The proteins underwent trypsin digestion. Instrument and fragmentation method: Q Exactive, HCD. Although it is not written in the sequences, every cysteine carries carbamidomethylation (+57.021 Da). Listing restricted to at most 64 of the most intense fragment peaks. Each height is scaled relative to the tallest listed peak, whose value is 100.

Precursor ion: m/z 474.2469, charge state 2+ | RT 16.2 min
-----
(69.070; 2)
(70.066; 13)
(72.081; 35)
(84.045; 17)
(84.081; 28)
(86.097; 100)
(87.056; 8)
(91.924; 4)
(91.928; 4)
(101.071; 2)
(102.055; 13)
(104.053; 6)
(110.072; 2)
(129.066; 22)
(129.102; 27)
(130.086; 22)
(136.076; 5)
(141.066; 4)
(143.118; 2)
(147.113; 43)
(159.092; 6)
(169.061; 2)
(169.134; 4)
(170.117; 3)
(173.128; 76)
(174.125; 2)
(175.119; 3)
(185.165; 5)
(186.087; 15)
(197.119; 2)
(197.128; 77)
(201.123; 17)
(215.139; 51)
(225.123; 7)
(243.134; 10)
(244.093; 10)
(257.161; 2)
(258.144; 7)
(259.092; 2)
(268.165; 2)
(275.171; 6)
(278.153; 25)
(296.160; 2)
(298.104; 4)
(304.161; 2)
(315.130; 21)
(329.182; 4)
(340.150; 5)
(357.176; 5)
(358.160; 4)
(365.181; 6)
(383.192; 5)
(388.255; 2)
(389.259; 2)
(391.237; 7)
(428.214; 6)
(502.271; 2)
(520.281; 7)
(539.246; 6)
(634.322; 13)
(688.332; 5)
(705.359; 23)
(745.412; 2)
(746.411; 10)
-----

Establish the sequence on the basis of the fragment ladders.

Precursor at m/z 474.2469 and 2+, hence neutral mass 946.479 Da.

y series, read from the C-terminus, starting from water plus a proton (19.018):
y1 147.113: +128.095 = K
y2 278.153: +131.040 = M
y3 391.237: +113.084 = L/I
y4 520.281: +129.044 = E
y5 634.322: +114.041 = N
y6 705.359: +71.037 = A
From the last y ion to the intact peptide (MH+): 242.13 = a mass that would fit E + L/I, or K + N

Start at 1.007 (a proton) and follow the b series from the N-terminus:
b2 243.134: +242.127 = a mass that would fit E + L/I, or K + N
b4 428.214: +185.080 = a mass that would fit A + N, or G + Q

The steps fix (242.127 Da)ANELMK, where a mass stands for residues that they leave open. Any L could be I.

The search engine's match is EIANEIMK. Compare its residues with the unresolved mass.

EI weighs 242.127, for the gap of 242.127.
Its calculated mass is 946.479 Da, and the precursor gives 946.479.

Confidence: 0.99
Identified fragments:
- y1, 147.113
- y2, 278.153
- y3, 391.237
- y4, 520.281
- y5, 634.322
- y6, 705.359
- b2, 243.134
- b4, 428.214
- y1-H2O, 129.102
- y1-NH3, 130.086
- y4-H2O, 502.271
- y6-NH3, 688.332
- b2-H2O, 225.123
- b3-H2O, 296.160
- b5-H2O, 539.246
- a1, 102.055
- a2, 215.139
- int(AN), 186.087
- int(NE), 244.093
- int(ANE), 315.130
- int(NEI), 357.176
- E-H2O immonium, 84.045
- K-NH3 immonium, 84.081
- L/I immonium, 86.097
- N immonium, 87.056
- M immonium, 104.053